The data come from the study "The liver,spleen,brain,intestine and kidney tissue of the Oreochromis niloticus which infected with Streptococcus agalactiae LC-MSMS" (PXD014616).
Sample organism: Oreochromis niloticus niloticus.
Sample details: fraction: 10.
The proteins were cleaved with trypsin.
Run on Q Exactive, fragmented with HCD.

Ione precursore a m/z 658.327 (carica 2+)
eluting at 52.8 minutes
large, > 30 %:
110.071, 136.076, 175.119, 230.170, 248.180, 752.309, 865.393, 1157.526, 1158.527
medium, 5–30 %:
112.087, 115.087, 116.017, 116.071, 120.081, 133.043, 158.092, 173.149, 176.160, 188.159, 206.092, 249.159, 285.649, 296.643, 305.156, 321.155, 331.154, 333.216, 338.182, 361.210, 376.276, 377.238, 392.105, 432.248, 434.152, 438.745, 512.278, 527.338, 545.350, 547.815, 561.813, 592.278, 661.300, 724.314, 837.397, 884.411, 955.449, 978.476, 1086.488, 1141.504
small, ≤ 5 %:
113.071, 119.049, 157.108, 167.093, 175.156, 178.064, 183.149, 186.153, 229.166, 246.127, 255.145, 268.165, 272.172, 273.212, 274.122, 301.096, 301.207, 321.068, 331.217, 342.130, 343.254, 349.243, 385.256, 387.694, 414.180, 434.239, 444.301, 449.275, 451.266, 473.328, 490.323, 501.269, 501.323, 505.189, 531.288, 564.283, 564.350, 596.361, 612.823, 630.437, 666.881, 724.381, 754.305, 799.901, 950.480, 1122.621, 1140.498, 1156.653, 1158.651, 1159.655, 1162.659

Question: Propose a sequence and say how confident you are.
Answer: [TMT6plex]-MAC[Carbamidomethyl]C[Carbamidomethyl]LLYR (99%)

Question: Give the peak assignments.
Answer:
mz,ion
112.087,imm R-NH3
133.043,imm C(cam)
136.076,imm Y
157.108,y1-H2O
158.092,y1-NH3
175.119,y1
230.170,tag ion
321.155,y2-NH3
333.216,a1
338.182,y2
361.210,b1
392.105,internal-AC[Carbamidomethyl]C[Carbamidomethyl]
432.248,b2
434.152,internal-C[Carbamidomethyl]C[Carbamidomethyl]L
434.239,y3-NH3
451.266,y3
505.189,internal-AC[Carbamidomethyl]C[Carbamidomethyl]L
564.283,a3
564.350,y4
592.278,b3
724.314,a4
724.381,y5
752.309,b4
837.397,a5
865.393,b5
884.411,y6
950.480,a6
955.449,y7
978.476,b6

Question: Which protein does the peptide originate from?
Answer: Tubulin alpha 4a (LOC100702243, A0A669CPH8), residues 441 to 448; number of other genes with the same peptide: 7.

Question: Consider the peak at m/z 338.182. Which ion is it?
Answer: The ion y2 gives the peak at m/z 338.182; it corresponds to the last 2 residues (YR), charge 1+.